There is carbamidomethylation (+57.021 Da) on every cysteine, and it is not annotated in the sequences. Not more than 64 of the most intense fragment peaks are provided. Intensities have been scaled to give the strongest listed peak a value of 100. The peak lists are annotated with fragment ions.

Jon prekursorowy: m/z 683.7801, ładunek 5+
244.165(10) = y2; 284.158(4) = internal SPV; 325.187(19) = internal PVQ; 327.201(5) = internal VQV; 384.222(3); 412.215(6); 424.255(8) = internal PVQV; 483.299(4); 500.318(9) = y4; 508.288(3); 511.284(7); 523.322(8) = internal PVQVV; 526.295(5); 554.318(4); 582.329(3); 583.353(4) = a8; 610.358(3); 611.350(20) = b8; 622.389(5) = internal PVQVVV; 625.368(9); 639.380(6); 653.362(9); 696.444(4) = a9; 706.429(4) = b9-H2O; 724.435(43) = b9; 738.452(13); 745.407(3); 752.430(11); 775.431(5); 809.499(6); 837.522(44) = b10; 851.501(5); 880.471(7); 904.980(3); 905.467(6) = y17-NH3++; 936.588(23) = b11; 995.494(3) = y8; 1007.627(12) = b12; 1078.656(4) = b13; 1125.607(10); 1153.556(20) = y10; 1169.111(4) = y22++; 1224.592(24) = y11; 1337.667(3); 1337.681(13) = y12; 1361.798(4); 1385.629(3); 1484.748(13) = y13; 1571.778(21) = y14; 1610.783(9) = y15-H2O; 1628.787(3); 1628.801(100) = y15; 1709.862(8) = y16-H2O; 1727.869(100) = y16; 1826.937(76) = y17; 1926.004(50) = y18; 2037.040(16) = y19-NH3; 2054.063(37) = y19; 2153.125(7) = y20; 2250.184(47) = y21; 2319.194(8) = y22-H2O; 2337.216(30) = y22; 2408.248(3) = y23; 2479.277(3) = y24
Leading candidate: VVGGGLAGLLVAASPVQVVVGSFLAGTDHQDQKPK - 99%
Mods: none
Theoretical neutral mass: 3413.8671 Da
Precursor mass error: -0.9 ppm
Explained intensity: 86%
Stretches of unproven order: V1-G8, G26-T27, D28-D31, Q32-K33, P34-K35

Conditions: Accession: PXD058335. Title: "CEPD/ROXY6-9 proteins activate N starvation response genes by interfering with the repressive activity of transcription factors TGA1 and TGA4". Sample from Arabidopsis thaliana. Conditions of this sample: strain: Col-0; material: root; treatment: biotin 150 µM, 1 h; extract: streptavidin pull-down of biotinylated proteins. The peptides result from digestion with trypsin. Spectra from Q Exactive HF. Charge deconvolution was applied to those fragments whose charge was readable.